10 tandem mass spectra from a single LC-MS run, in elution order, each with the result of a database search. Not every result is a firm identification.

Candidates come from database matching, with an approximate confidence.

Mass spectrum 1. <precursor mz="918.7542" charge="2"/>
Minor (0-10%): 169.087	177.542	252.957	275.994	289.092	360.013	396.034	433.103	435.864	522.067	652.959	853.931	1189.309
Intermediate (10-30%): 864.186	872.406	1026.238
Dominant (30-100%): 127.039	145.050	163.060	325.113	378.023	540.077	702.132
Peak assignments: nothing assigned
Leading candidate: no confident match

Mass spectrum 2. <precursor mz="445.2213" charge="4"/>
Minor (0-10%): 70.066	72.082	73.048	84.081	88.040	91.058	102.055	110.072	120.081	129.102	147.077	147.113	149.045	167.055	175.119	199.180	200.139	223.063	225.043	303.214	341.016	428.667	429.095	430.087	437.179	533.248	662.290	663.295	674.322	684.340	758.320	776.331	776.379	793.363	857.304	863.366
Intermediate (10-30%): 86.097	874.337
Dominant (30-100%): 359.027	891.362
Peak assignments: y1 +R = 175.119; y2 +K = 303.214; y5 +HED = 684.340; b14-H2O^2 = 793.363; a2 = 147.077; imm(K-NH3) = 84.081; imm(L/I) = 86.097; imm(D) = 88.040; imm(E) = 102.055; imm(H) = 110.072; imm(F) = 120.081
Leading candidate: SSFSHYSGLKHEDKR
Confidence in the match: toss-up

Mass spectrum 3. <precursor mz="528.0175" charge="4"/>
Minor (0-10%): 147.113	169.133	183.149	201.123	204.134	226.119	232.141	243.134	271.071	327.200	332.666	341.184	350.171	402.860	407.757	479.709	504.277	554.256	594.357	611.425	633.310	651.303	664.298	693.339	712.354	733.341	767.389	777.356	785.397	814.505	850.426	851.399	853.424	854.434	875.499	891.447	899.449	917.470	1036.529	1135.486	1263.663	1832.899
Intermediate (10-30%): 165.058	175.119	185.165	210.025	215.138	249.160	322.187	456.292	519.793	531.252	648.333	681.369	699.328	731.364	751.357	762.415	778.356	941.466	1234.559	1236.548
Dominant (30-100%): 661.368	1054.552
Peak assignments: nothing assigned
Leading candidate: no confident match

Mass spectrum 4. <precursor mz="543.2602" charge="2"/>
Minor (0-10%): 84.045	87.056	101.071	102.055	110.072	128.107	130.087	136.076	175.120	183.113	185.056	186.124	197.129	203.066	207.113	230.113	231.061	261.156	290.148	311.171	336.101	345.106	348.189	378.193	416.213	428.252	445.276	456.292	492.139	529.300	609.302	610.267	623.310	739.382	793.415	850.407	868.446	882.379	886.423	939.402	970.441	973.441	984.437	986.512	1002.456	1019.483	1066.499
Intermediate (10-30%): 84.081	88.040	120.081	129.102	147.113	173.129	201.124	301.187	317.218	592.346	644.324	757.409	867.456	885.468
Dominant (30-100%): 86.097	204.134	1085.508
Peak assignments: y1 +K = 147.113; y2 +N = 261.156; y3 +S = 348.189; b8 = 939.402; y1-H2O = 129.102; y1-NH3 = 130.087; a1 = 101.071; precursor = 1085.508; imm(Q-NH3) = 84.045; imm(K-NH3) = 84.081; imm(N) = 87.056; imm(H) = 110.072
Leading candidate: QWAQSHSNK
Confidence in the match: long shot

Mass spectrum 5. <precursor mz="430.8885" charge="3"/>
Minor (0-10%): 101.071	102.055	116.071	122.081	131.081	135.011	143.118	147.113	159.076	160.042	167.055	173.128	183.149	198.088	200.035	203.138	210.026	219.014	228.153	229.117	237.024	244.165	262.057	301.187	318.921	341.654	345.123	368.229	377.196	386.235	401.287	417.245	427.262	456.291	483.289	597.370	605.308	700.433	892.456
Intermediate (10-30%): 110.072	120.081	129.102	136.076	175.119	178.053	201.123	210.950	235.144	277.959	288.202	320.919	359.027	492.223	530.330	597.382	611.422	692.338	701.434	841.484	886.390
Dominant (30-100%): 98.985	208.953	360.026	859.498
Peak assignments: nothing assigned
Leading candidate: unidentified

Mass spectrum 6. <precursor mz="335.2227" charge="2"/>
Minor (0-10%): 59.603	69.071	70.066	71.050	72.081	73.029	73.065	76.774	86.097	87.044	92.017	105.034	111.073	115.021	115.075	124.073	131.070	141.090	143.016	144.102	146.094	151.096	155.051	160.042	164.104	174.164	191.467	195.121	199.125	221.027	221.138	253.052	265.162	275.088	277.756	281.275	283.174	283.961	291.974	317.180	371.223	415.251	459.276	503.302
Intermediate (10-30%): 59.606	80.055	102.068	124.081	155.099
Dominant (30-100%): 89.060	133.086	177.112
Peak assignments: nothing assigned
Leading candidate: not identified

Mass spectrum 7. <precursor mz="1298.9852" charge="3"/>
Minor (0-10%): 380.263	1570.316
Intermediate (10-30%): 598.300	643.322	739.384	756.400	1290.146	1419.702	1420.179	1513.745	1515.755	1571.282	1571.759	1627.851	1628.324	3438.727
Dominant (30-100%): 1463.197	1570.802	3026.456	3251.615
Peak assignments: nothing assigned
Leading candidate: not identified

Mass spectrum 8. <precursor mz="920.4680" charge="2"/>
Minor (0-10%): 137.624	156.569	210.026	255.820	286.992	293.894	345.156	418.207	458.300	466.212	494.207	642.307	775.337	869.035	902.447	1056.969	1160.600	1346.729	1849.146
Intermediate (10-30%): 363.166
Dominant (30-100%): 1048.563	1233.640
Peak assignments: y10 = 1048.563; y12 +GQ = 1233.640; y13 +L = 1346.729; b3 +FTN = 363.166; b4 +M = 494.207; b3-H2O = 345.156; b7-NH3 = 775.337; a4 = 466.212
Leading candidate: FTNMLGQPGSTALDLFK
Confidence in the match: very likely
Elemental formula: C83H130N20O25S

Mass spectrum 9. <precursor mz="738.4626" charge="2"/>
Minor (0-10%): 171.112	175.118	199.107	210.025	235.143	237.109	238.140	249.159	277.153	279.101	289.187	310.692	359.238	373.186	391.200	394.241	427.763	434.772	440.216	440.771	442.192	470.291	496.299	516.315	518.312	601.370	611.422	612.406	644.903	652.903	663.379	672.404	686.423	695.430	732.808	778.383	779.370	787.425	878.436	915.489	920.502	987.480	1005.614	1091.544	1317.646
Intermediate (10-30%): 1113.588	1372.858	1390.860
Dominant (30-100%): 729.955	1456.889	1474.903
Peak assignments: nothing assigned
Leading candidate: unknown

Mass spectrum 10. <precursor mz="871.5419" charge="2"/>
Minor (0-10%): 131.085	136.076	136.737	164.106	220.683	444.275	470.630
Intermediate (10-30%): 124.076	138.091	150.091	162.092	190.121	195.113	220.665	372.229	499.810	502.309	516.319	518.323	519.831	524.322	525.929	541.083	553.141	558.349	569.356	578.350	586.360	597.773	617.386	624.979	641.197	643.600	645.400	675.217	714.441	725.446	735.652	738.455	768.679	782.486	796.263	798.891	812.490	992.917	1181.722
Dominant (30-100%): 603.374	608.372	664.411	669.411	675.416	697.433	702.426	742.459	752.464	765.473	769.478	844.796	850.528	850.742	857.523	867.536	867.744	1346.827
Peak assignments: nothing assigned
Leading candidate: unassigned

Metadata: Proteolytic enzyme: trypsin. The experiment used Q Exactive Plus as its mass spectrometer.